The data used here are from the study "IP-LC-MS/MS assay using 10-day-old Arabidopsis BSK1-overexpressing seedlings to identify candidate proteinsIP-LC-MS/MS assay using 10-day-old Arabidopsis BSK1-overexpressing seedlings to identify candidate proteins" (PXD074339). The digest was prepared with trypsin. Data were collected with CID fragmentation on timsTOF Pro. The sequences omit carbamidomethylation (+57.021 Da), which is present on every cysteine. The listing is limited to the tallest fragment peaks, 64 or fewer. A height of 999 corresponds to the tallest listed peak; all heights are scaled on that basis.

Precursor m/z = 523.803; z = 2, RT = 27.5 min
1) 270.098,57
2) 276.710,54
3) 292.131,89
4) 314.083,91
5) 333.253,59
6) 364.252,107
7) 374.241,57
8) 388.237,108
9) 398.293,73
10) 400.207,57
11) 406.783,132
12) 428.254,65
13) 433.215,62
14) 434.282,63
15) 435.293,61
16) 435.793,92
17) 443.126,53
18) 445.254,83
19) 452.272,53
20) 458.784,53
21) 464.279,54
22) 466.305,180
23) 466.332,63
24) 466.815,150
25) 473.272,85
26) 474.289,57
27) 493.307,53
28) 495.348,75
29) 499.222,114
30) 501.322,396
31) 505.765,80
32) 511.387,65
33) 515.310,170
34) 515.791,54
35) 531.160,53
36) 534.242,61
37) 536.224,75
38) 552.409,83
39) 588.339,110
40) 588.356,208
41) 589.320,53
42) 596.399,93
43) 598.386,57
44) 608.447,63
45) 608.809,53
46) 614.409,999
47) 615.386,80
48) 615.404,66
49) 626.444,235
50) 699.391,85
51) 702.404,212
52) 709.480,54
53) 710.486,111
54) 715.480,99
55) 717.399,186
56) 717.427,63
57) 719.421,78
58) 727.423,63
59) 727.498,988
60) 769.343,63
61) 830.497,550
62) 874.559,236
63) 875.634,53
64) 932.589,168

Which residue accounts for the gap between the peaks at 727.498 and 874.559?
The step is 147.061; phenylalanine (F) has residue mass 147.068 and matches it.

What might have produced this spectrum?
- DGFIIRKPT - 99%

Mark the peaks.
292.131 -> a3, 364.252 -> y6++, 398.293 -> int. IRK, 433.215 -> b4, 464.279 -> b8++, 466.305 -> y8++, 495.348 -> int. IRKP, 501.322 -> y4, 596.399 -> y5-H2O, 614.409 -> y5, 702.404 -> b6, 709.480 -> y6-H2O, 727.498 -> y6, 830.497 -> b7, 874.559 -> y7

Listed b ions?
b4, b6, b7 and b8.

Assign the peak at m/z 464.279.
The peak at m/z 464.279 is the ion b8++, which here means the first 8 residues (DGFIIRKP), charge 2+.